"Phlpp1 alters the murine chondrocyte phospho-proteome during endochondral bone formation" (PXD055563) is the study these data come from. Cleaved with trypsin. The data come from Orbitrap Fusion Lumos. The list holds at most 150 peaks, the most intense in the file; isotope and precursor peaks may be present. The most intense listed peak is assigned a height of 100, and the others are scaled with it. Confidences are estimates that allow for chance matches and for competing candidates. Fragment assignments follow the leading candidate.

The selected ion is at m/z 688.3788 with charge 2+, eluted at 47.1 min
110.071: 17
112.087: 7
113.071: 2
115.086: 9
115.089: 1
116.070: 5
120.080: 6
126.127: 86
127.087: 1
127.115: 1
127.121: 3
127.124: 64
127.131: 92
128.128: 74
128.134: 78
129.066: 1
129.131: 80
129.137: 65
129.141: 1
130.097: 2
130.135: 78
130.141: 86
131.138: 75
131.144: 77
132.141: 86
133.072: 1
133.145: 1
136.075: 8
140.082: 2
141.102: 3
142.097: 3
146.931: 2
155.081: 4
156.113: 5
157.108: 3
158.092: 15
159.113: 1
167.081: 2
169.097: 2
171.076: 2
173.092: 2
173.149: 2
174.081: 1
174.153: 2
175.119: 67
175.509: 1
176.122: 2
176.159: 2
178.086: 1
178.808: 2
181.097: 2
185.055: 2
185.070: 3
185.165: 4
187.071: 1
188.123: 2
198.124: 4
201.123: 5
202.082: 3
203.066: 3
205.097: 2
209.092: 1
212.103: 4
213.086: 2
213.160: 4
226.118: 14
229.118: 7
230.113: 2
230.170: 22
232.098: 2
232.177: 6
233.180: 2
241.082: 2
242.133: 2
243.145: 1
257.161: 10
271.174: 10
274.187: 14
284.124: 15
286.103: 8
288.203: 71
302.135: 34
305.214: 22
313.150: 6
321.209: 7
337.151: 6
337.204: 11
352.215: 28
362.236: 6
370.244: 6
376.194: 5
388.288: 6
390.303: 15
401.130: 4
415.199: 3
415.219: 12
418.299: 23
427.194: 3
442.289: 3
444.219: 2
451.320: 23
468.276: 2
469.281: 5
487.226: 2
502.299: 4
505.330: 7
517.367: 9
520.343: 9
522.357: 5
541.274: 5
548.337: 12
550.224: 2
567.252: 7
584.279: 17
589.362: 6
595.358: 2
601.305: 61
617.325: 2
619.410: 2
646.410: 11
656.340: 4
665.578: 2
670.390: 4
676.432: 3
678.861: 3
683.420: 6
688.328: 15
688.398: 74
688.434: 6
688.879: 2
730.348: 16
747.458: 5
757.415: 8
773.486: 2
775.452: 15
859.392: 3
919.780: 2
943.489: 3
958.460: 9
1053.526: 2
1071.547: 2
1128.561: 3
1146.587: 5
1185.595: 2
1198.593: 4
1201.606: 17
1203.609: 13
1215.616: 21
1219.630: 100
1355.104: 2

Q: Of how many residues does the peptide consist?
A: Length: 9 residues.

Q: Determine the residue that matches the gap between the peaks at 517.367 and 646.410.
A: The two peaks differ by 129.043; this matches glutamate (E), residue mass 129.043.

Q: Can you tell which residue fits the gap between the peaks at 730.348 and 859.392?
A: It works out to 129.044, which fits glutamate (E) (residue mass 129.043).

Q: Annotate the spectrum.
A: 175.12 y(1) +R, 376.19 y(3) +SN, 601.31 y(5) +PQ, 730.35 y(6) +E, 859.39 y(7) +E, 958.46 y(8) +V, 418.30 b(1) +[+304.2071]-I, 517.37 b(2) +V, 646.41 b(3) +E, 775.45 b(4) +E, 157.11 y(1)-H2O, 158.09 y(1)-NH3, 487.23 y(4)-NH3, 584.28 y(5)-NH3, 390.30 a(1), 747.46 a(4), 313.15 int PQS, 427.19 int PQSN, 112.09 imm(R-NH3), 305.21 tag ion, 126.13 tag reporter, 127.12 tag reporter, 127.12 tag reporter, 127.13 tag reporter, 128.13 tag reporter, 128.13 tag reporter, 129.13 tag reporter, 129.14 tag reporter, 129.14 tag reporter, 130.14 tag reporter, 130.14 tag reporter, 131.14 tag reporter, 131.14 tag reporter, 132.14 tag reporter, 133.15 tag reporter, 176.12 y(1) M+1

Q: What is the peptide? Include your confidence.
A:
1. [+304.2071]-IVEEPQSNR (near certain, 99%)